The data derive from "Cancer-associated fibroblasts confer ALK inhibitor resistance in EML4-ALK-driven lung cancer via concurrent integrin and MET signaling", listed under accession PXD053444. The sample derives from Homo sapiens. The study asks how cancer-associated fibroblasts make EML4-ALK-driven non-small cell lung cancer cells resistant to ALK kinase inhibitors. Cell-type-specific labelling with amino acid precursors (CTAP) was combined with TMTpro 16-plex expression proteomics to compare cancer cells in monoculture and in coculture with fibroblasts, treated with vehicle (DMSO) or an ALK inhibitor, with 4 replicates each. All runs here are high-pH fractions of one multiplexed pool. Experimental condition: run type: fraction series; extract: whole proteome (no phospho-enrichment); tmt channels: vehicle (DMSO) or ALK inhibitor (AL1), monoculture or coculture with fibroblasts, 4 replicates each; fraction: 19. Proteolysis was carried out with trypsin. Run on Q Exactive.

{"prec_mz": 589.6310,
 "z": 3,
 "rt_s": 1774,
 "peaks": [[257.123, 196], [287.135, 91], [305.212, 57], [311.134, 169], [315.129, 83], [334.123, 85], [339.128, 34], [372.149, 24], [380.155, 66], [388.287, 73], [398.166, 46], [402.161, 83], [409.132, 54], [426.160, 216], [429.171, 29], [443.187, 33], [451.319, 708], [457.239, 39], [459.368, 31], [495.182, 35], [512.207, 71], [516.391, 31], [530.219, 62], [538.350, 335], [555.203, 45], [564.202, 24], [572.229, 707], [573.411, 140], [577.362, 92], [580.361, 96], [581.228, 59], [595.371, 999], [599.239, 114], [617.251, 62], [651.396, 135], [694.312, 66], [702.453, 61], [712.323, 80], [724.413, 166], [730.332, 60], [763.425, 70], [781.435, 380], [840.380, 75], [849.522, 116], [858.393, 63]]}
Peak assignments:
451.319	y1 +K(tmtpro)
538.350	y2 +S
595.371	y3 +G
724.413	y4 +E
781.435	y5 +G
287.135	b4
402.161	b5 +D
530.219	b6 +Q
617.251	b7 +S
730.332	b8 +L
858.393	b9 +Q
577.362	y3-H2O
763.425	y5-H2O
512.207	b6-H2O
599.239	b7-H2O
712.323	b8-H2O
840.380	b9-H2O
257.123	int. QQ
315.129	int. ADQ
372.149	int. GADQ
443.187	int. QQGE
457.239	int. QSLQ
305.212	cleaved tag
Candidates:
#1 TGGADQSLQQGEGSK(tmtpro) (very strong, 99%)
Modified residues: a TMTpro tag on K15
Explained intensity: 63%
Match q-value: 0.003
Stretches of unproven order: T1-A4